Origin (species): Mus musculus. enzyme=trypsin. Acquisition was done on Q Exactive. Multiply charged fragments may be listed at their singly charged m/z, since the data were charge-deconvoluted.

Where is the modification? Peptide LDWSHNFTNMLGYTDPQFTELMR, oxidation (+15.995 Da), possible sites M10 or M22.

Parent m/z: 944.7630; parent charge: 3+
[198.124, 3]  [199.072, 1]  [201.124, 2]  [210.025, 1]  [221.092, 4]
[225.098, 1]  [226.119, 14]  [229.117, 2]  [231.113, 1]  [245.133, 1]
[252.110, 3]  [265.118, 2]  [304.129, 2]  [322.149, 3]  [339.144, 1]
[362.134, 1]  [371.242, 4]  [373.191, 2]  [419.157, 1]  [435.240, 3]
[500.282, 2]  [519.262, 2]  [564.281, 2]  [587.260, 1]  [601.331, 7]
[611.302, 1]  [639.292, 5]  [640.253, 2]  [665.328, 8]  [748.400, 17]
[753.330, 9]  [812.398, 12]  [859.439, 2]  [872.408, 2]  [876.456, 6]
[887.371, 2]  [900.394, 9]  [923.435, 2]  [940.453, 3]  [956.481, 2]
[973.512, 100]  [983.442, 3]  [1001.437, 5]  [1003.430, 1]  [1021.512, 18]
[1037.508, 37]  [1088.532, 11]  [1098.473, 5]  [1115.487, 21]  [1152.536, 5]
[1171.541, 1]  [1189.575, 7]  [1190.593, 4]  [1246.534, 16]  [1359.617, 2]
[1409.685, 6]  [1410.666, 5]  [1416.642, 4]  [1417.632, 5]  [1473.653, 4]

The observation of y6 at 812.398, y8 at 1037.508 and b10 at 1246.534 is consistent with M22 and inconsistent with M10. The site is M22, and the peptide is written LDWSHNFTNMLGYTDPQFTELM(ox)R.

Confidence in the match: 0.99
Identified fragments: 973.51 y8-64, 1037.51 y8, 1115.49 b9, 748.40 y6-64, 1246.53 b10, 226.12 internal PQ, 812.40 y6, 1088.53 y9-64, 753.33 b6, 900.39 b7, 665.33 y5, 601.33 y5-64, 876.46 y7-64, 1001.44 b8, 1152.54 y9, 1098.47 b9-17, 639.29 b5, 221.09 internal GY, 1473.65 y12, 1416.64 b12, 371.24 y3-64, 940.45 y7, 435.24 y3, 198.12 internal PQ-28, 983.44 b8-18, 252.11 internal HN, 322.15 y2, 229.12 b2, 265.12 internal YT, 1359.62 b11, 500.28 y4-64, 923.44 y7-17, 564.28 y4, 519.26 y8^2, 872.41 a7, 201.12 a2, 225.10 internal SH, 245.13 internal ML